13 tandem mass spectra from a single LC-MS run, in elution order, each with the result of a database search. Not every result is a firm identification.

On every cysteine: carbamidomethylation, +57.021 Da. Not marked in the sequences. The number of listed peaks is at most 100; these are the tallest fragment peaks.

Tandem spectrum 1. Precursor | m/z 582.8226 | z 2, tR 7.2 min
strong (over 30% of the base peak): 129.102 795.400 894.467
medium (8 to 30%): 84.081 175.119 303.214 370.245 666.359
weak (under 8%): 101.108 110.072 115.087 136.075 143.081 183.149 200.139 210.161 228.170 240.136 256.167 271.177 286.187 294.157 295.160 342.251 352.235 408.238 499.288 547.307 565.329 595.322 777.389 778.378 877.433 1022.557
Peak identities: imm K-NH3 = 84.081, imm K = 101.108, a(2) = 115.087, imm Y = 136.075, b(2) = 143.081, y(1) = 175.119, internal-AK = 200.139, internal-KV = 228.170, b(3) = 271.177, y(2)-NH3 = 286.187, y(2) = 303.214, a(4) = 342.251, b(4)-H2O = 352.235, b(4) = 370.245, b(5) = 499.288, y(9)++ = 547.307, y(4) = 595.322, y(5) = 666.359, y(6)-H2O = 777.389, y(6)-NH3 = 778.378, y(6) = 795.400, y(7)-NH3 = 877.433, y(7) = 894.467, y(8) = 1022.557
Possible identities:
  AAKVEAYEKR (very strong, 99%)
Residues whose order the peaks leave open: Y7-E8

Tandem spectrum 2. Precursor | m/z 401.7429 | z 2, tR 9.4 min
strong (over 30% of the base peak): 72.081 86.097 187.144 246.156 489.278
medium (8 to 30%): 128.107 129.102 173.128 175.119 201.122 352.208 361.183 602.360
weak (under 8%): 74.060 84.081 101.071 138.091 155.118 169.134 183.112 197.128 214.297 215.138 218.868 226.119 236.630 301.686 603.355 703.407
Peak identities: imm V = 72.081, imm T = 74.060, imm K-NH3 = 84.081, imm L/I = 86.097, a(2) = 173.128, y(1) = 175.119, b(2)-H2O = 183.112, internal-TI-CO = 187.144, internal-TI-H2O = 197.128, b(2) = 201.122, internal-TI = 215.138, y(4)-NH3++ = 236.630, y(2) = 246.156, y(5)++ = 301.686, y(6)++ = 352.208, y(3) = 361.183, y(4) = 489.278, y(5) = 602.360, y(6) = 703.407
Possible identities:
  VTIKDAR (very strong, 99%)
Residues whose order the peaks leave open: none

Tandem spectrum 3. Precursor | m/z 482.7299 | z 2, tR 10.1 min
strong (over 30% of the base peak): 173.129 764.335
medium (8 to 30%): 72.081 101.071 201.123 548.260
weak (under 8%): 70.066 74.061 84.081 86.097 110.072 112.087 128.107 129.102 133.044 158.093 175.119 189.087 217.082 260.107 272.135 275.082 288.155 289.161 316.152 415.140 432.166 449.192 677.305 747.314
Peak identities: imm V = 72.081, a(1) = 74.061, imm R-NH3 = 112.087, imm C(cam) = 133.044, y(1)-NH3 = 158.093, a(2) = 173.129, y(1) = 175.119, internal-SE-CO = 189.087, b(2) = 201.123, internal-SE = 217.082, internal-VC = 260.107, y(2)-NH3 = 272.135, internal-CN = 275.082, b(3) = 288.155, y(2) = 289.161, internal-VSE = 316.152, y(3)-NH3 = 432.166, y(3) = 449.192, y(4) = 548.260, y(5) = 677.305, y(6)-NH3 = 747.314, y(6) = 764.335
Possible identities:
  TVSEVCNR (very strong, 99%)
Residues whose order the peaks leave open: T1-V2

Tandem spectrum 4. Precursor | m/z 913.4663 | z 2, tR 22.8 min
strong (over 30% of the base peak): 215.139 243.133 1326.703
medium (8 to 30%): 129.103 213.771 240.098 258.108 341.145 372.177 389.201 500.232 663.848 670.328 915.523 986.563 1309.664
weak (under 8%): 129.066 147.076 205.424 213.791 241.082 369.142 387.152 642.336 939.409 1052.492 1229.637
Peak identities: y(1)-H2O = 129.103, a(2) = 215.139, internal-EQ-H2O = 240.098, b(2) = 243.133, internal-EQ = 258.108, internal-PGGE = 341.145, internal-EEQ-H2O = 369.142, b(3) = 372.177, internal-EEQ = 387.152, b(4) = 500.232, y(13)++ = 663.848, y(8) = 915.523, y(9) = 986.563, y(12) = 1229.637, y(13)-NH3 = 1309.664, y(13) = 1326.703
Possible identities:
  LEEQPGGEAEQQAALKK (strong, 90%)
Residues whose order the peaks leave open: L1-E2, G6-E8, E10-K17

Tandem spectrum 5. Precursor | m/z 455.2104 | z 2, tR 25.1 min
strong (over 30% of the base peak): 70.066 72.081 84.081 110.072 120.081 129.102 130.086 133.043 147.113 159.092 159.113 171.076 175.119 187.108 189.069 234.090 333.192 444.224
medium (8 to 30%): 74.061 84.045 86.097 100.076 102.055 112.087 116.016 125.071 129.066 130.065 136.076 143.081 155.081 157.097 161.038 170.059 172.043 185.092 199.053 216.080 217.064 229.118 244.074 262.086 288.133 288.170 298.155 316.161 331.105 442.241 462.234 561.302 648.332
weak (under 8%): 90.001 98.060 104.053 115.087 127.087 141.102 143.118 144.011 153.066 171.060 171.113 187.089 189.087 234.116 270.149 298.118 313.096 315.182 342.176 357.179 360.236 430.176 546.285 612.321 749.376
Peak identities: imm V = 72.081, imm T = 74.061, imm E-H2O = 84.045, imm K-NH3 = 84.081, imm E = 102.055, y(1)-H2O = 129.102, y(1)-NH3 = 130.086, a(1) = 133.043, y(1) = 147.113, imm W = 159.092, a(2) = 234.090, b(2)-H2O = 244.074, b(2) = 262.086, y(2)-H2O = 315.182, y(2)-NH3 = 316.161, b(3)-H2O = 331.105, y(2) = 333.192, b(4)-H2O = 430.176, y(3)-H2O = 444.224, y(3) = 462.234, y(4) = 561.302, y(5) = 648.332, y(6) = 749.376
Possible identities:
  CTSVEWK (very strong, 99%)
Residues whose order the peaks leave open: none

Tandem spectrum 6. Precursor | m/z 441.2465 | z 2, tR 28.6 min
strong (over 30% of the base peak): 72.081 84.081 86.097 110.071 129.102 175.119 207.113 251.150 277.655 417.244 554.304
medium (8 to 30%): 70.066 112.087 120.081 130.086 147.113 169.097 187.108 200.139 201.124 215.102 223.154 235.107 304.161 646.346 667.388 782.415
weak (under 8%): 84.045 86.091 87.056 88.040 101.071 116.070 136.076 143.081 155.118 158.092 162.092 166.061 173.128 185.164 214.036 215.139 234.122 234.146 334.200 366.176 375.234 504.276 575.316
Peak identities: imm V = 72.081, imm E-H2O = 84.045, imm L/I = 86.097, imm D = 88.040, imm H = 110.071, imm R-NH3 = 112.087, y(1)-NH3 = 158.092, y(1) = 175.119, a(2) = 187.108, b(2) = 215.102, internal-LH-CO = 223.154, internal-LH = 251.150, y(4)++ = 277.655, y(2) = 304.161, y(5)++ = 334.200, internal-DLH = 366.176, y(3) = 417.244, y(4) = 554.304, y(5) = 667.388, y(6) = 782.415
Possible identities:
  VDLHLER (very strong, 99%)
Residues whose order the peaks leave open: none

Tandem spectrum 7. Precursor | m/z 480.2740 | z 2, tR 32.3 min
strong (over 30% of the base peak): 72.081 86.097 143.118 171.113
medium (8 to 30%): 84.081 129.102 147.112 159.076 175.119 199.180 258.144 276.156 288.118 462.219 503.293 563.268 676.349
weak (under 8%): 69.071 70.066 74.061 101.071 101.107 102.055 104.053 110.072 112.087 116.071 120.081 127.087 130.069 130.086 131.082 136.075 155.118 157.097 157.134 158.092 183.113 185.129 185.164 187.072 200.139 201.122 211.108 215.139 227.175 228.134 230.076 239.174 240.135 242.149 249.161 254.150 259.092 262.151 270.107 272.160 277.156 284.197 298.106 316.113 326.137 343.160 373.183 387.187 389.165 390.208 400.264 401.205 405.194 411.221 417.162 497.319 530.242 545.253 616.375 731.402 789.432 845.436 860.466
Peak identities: imm V = 72.081, imm T = 74.061, imm K-NH3 = 84.081, imm L/I = 86.097, imm K = 101.107, imm E = 102.055, y(1)-H2O = 129.102, y(1)-NH3 = 130.086, internal-TG-CO = 131.082, a(2) = 143.118, y(1) = 147.112, internal-AL-CO = 157.134, internal-TG = 159.076, b(2) = 171.113, internal-AL = 185.129, internal-GE = 187.072, internal-LI-CO = 199.180, internal-IT = 215.139, internal-LI = 227.175, internal-ITG-H2O = 254.150, y(2)-H2O = 258.144, internal-EE = 259.092, internal-TGE-H2O = 270.107, internal-ITG = 272.160, y(2) = 276.156, b(3) = 284.197, internal-TGE = 288.118, internal-GEE = 316.113, y(3)-H2O = 387.187, internal-ITGE = 401.205, y(3) = 405.194, internal-TGEE = 417.162, y(4) = 462.219, y(5)-H2O = 545.253, y(5) = 563.268, y(6) = 676.349, y(7) = 789.432, y(8) = 860.466
Possible identities:
  VALITGEEK (very strong, 99%)
Residues whose order the peaks leave open: none

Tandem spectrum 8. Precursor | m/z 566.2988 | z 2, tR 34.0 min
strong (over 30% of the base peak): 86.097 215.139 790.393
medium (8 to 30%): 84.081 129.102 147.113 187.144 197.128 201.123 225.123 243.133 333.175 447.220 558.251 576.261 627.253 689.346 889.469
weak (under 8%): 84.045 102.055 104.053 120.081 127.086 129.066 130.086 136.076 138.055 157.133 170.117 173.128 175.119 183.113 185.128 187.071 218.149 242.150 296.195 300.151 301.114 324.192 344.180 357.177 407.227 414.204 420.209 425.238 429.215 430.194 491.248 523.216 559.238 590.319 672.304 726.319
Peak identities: imm E-H2O = 84.045, imm K-NH3 = 84.081, imm L/I = 86.097, a(1) = 102.055, y(1)-H2O = 129.102, y(1)-NH3 = 130.086, y(1) = 147.113, internal-VT-CO = 173.128, internal-VT-H2O = 183.113, internal-GE = 187.071, internal-VT = 201.123, a(2) = 215.139, b(2)-H2O = 225.123, b(2) = 243.133, internal-ENG = 301.114, b(3)-H2O = 324.192, y(3) = 333.175, internal-TLE = 344.180, internal-LEN = 357.177, b(4)-H2O = 425.238, y(4)-NH3 = 430.194, y(4) = 447.220, y(5)-H2O = 558.251, y(5)-NH3 = 559.238, y(5) = 576.261, y(6) = 689.346, y(7) = 790.393, y(8) = 889.469
Possible identities:
  EIVTLENGEK (very strong, 99%)
Residues whose order the peaks leave open: E1-I2, G8-E9

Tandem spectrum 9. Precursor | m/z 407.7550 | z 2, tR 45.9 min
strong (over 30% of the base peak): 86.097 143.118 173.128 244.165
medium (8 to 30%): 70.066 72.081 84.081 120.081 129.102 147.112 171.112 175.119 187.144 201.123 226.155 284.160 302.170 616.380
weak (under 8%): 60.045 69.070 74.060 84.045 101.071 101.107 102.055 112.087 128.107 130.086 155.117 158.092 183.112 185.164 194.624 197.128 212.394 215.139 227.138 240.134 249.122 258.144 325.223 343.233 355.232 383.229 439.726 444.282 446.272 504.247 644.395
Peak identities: imm S = 60.045, imm P = 70.066, imm V = 72.081, imm T = 74.060, imm K-NH3 = 84.081, imm L/I = 86.097, imm K = 101.107, y(1)-H2O = 129.102, y(1)-NH3 = 130.086, a(2) = 143.118, y(1) = 147.112, b(2) = 171.112, internal-LS-CO = 173.128, internal-LS-H2O = 183.112, internal-LT-CO = 187.144, internal-VP = 197.128, internal-LS = 201.123, internal-LT = 215.139, y(2)-H2O = 226.155, y(2)-NH3 = 227.138, b(3)-H2O = 240.134, y(2) = 244.165, b(3) = 258.144, internal-SLT-H2O = 284.160, internal-SLT = 302.170, y(3)-H2O = 325.223, y(3) = 343.233, y(4) = 444.282, y(6) = 644.395
Possible identities:
  GLSLTVPK (very strong, 99%)
Residues whose order the peaks leave open: G1-L2

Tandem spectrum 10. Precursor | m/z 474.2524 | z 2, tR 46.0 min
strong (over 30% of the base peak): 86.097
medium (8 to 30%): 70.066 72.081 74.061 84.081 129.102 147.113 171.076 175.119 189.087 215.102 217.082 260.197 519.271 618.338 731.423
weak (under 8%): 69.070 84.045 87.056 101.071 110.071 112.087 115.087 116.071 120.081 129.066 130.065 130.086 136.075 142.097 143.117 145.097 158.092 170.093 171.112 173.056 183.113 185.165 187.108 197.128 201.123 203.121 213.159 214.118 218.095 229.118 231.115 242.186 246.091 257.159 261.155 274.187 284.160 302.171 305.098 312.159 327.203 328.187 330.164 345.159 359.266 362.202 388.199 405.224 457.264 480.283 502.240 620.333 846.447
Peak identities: imm V = 72.081, a(1) = 74.061, imm L/I = 86.097, imm N = 87.056, imm R-NH3 = 112.087, y(1)-NH3 = 158.092, y(1) = 175.119, internal-IV-CO = 185.165, a(2) = 189.087, internal-DI-CO = 201.123, internal-MV-CO = 203.121, internal-IV = 213.159, internal-VN = 214.118, b(2) = 217.082, internal-NM-CO = 218.095, internal-DI = 229.118, internal-MV = 231.115, internal-NM = 246.091, y(2)-NH3 = 257.159, y(2) = 274.187, a(3) = 302.171, b(3)-H2O = 312.159, internal-IVN = 327.203, internal-DIV = 328.187, b(3) = 330.164, internal-VNM = 345.159, y(3)-NH3 = 388.199, y(3) = 405.224, y(4)-NH3 = 502.240, y(4) = 519.271, y(5) = 618.338, y(6) = 731.423, y(7) = 846.447
Possible identities:
  TDIVNMVR (very strong, 99%)
Residues whose order the peaks leave open: none

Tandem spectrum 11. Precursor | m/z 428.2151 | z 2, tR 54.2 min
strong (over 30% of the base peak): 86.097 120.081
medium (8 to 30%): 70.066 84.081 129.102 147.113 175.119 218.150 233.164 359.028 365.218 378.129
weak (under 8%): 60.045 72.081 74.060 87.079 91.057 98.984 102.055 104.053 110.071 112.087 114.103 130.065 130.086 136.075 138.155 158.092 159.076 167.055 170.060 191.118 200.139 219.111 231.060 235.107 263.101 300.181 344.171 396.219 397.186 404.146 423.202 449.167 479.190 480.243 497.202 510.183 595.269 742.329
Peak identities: imm K-NH3 = 84.081, imm L/I = 86.097, imm F = 120.081, y(1)-H2O = 129.102, y(1)-NH3 = 130.086, y(1) = 147.113, internal-FA-CO = 191.118, y(2)-H2O = 200.139, y(2) = 218.150, internal-FA = 219.111, internal-DD = 231.060, a(2) = 233.164, internal-FD-CO = 235.107, internal-FD = 263.101, y(3) = 365.218, internal-FDD = 378.129, internal-DDFA = 449.167, y(4) = 480.243, y(5) = 595.269, y(6) = 742.329
Possible identities:
  LFDDFAK (very strong, 99%)
Residues whose order the peaks leave open: none

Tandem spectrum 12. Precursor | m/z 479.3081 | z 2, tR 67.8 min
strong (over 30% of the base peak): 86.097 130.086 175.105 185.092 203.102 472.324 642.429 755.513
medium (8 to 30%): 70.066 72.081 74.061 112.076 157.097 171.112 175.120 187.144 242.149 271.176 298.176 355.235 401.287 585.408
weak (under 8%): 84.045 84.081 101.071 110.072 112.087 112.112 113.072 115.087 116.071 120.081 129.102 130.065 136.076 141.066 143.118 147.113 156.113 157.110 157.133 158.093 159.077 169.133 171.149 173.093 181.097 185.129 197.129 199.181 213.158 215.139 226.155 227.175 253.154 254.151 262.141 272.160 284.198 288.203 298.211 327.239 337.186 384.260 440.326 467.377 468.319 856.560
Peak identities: a(1) = 74.061, imm L/I = 86.097, imm R-NH3 = 112.087, internal-LG-CO = 143.118, y(1)-H2O = 157.110, internal-LA-CO = 157.133, y(1)-NH3 = 158.093, internal-LG = 171.112, a(2) = 175.105, y(1) = 175.120, b(2)-H2O = 185.092, internal-LA = 185.129, internal-TL-CO = 187.144, internal-TL-H2O = 197.129, internal-IL-CO = 199.181, b(2) = 203.102, internal-TL = 215.139, internal-IL = 227.175, internal-GLA = 242.149, internal-TLG-H2O = 254.151, y(2)-NH3 = 271.176, internal-TLG = 272.160, internal-LGL = 284.198, y(2) = 288.203, b(3)-H2O = 298.176, internal-LAI = 298.211, internal-LGLA = 355.235, y(3)-NH3 = 384.260, y(3) = 401.287, y(4) = 472.324, y(5) = 585.408, y(6) = 642.429, y(7) = 755.513, y(8) = 856.560
Possible identities:
  TTLGLAILR (weak, 50%)
  TTLGLALLR (weak, 50%)
Leucine and isoleucine cannot be told apart here.

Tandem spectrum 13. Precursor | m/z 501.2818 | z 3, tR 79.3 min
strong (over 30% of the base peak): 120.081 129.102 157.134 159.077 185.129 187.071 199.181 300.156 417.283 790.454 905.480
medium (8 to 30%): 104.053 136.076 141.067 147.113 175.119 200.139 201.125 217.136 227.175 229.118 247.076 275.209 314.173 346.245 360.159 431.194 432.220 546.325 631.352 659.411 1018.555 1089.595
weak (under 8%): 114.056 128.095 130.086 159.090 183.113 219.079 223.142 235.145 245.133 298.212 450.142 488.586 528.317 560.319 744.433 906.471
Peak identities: imm M = 104.053, y(1)-H2O = 129.102, y(1)-NH3 = 130.086, y(1) = 147.113, internal-AI-CO = 157.134, a(2) = 159.077, internal-AI = 185.129, b(2) = 187.071, internal-IL-CO = 199.181, internal-AK = 200.139, internal-LD-CO = 201.125, internal-MI-CO = 217.136, internal-DM-CO = 219.079, internal-IL = 227.175, internal-LD = 229.118, internal-MI = 245.133, internal-DM = 247.076, y(2) = 275.209, internal-AIL = 298.212, b(3) = 300.156, internal-IEA = 314.173, y(3) = 346.245, internal-LDM = 360.159, y(4) = 417.283, internal-ALDM = 431.194, y(5)-H2O = 528.317, y(5) = 546.325, y(6) = 659.411, y(7) = 790.454, y(8) = 905.480, y(9) = 1018.555, y(10) = 1089.595
Possible identities:
  DAILALDMIEAAKK (very strong, 99%)
Residues whose order the peaks leave open: D1-A2

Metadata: Sample organism: Hyphomicrobium sp. MC8b. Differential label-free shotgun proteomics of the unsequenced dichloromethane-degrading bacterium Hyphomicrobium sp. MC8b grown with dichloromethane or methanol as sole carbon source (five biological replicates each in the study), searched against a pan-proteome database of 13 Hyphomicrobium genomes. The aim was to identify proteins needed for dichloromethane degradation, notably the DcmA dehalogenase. Cell pellets lysed in LDS buffer with bead beating; short SDS-PAGE, single gel band in-gel trypsin digestion; nanoLC C18 90-min gradient on Q Exactive HF, Top20 data-dependent HCD, label-free quantification. Recorded for this sample: strain: MC8b; material: cells; medium: mineral minimal medium; time: exponential phase; genome: PRJEB40967. The peptides result from digestion with trypsin. Instrument | Q Exactive HF.